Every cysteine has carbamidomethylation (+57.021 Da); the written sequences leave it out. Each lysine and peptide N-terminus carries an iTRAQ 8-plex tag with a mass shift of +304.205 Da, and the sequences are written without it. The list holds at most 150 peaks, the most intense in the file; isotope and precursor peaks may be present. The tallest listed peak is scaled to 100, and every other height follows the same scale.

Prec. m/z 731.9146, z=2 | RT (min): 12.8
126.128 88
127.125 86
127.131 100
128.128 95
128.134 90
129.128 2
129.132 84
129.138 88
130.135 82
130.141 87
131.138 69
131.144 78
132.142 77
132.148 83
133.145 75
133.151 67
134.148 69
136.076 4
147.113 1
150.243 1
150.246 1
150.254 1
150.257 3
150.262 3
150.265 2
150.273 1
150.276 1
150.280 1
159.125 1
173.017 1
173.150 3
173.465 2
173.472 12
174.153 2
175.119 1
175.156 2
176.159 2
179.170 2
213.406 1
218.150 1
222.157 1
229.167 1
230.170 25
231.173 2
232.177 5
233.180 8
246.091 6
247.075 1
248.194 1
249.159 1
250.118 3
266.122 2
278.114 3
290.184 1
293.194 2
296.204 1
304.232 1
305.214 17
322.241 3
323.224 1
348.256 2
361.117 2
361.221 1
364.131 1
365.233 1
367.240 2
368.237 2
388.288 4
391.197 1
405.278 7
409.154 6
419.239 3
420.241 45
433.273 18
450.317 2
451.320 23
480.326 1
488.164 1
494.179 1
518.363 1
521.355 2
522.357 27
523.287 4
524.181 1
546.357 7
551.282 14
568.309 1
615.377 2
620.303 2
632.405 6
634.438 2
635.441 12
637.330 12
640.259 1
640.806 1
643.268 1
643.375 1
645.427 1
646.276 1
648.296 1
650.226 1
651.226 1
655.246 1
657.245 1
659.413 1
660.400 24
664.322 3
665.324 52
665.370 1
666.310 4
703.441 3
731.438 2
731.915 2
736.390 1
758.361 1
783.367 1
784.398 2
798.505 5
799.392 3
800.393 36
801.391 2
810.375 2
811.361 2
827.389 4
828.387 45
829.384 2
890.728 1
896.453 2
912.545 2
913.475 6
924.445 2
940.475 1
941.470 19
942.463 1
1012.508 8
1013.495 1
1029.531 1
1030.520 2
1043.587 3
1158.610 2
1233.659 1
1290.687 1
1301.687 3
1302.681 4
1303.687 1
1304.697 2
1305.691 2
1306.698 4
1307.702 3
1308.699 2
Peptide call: DMNYIAK
Confidence: near certain
PTMs: only the fixed ones
Elemental formula: C51[13C]14H107N15[15N]2O18S
Calculated mass: 1461.8111 Da
Observed mass: 1461.815 Da
Ion assignments: 136.076 (immonium Y); 305.214 (intact tag); 391.197 (internal NYI); 409.154 (internal MNY); 420.241 (b1); 451.320 (y1); 522.357 (y2); 523.287 (a2); 551.282 (b2); 635.441 (y3); 637.330 (a3); 648.296 (b3-NH3); 665.324 (b3); 731.915 (prec^2); 798.505 (y4); 800.393 (a4); 801.391 (a4 M+1); 810.375 (b4-H2O); 811.361 (b4-NH3); 828.387 (b4); 829.384 (b4 M+1); 912.545 (y5); 913.475 (a5); 924.445 (b5-NH3); 941.470 (b5); 942.463 (b5 M+1); 1012.508 (b6); 1013.495 (b6 M+1); 1043.587 (y6)

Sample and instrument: Material from Saccharomyces cerevisiae was analysed. Peptides were generated by digestion with trypsin. Spectra were acquired by HCD fragmentation.